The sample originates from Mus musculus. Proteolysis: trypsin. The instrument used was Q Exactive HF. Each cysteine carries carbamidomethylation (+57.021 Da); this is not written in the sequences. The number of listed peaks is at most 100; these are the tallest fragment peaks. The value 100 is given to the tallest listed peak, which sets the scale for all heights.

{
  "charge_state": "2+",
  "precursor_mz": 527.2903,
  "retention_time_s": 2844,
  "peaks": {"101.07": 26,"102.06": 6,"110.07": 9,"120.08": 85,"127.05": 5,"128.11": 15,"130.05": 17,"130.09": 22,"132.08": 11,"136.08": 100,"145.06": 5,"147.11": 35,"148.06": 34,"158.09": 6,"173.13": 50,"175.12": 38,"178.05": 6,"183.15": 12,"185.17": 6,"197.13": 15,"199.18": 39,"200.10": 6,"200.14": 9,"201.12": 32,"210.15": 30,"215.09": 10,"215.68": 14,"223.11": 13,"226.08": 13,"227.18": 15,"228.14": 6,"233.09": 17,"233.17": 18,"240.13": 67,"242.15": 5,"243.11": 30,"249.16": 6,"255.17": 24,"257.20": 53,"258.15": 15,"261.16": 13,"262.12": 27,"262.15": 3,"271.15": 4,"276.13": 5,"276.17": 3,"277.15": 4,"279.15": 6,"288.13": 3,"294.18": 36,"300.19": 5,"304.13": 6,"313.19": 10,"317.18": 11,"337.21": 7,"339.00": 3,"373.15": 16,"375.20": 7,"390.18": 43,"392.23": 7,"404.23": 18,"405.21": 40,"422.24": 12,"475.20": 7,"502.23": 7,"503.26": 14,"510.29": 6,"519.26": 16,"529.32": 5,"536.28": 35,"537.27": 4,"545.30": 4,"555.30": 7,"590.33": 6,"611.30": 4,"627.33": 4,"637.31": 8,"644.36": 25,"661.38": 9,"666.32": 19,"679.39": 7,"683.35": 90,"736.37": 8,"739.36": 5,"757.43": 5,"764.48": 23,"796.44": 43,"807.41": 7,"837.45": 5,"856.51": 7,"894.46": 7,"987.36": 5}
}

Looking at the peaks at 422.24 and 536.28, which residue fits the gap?
The spacing comes out at 114.04. That corresponds to asparagine (N), residue mass 114.04.

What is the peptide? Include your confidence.
GSIIFNQFK, 0.99

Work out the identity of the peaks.
101.07 immonium Q, 120.08 immonium F, 127.05 b2-H2O, 130.09 y1-NH3, 145.06 b2, 147.11 y1, 240.13 b3-H2O, 258.15 b3, 276.17 y2-H2O, 277.15 y2-NH3, 294.18 y2, 375.20 int(IFN), 390.18 int(FNQ), 404.23 y3-H2O, 405.21 y3-NH3, 422.24 y3, 519.26 y4-NH3, 536.28 y4, 666.32 y5-NH3, 683.35 y5, 796.44 y6

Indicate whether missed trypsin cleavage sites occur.
No, none.